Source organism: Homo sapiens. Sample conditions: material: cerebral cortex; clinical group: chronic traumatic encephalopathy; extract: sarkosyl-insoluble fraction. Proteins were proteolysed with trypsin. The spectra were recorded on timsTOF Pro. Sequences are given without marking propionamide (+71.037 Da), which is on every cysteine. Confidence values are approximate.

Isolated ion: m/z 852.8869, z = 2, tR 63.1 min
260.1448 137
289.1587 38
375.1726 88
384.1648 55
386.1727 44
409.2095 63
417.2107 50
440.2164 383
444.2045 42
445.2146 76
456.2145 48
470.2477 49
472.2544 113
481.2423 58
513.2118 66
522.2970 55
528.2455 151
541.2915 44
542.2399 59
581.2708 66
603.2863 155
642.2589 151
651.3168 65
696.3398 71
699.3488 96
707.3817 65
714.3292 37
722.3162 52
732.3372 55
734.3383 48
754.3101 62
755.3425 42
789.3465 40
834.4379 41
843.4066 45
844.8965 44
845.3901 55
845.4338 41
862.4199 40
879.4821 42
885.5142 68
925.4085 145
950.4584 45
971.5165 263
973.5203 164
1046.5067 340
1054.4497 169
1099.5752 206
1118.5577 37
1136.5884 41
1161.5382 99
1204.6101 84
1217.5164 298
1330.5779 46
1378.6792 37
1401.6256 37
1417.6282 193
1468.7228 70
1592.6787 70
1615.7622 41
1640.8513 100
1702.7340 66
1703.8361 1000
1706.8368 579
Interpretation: LCSLYENDCIFDK 0.99
Molecular formula: C74H113N17O25S2; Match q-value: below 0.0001; Observed mass: 1703.759 Da; Residues whose order the peaks leave open: L1-C2, N7-D8, F11-K13
Annotation: a2 (260.1448), b3 (375.1726), y3 (409.2095), b4-H2O (470.2477), y4 (522.2970), b5 (651.3168), y5 (696.3398), y7 (925.4085), y8 (1054.4497), y9 (1217.5164), y11 (1417.6282)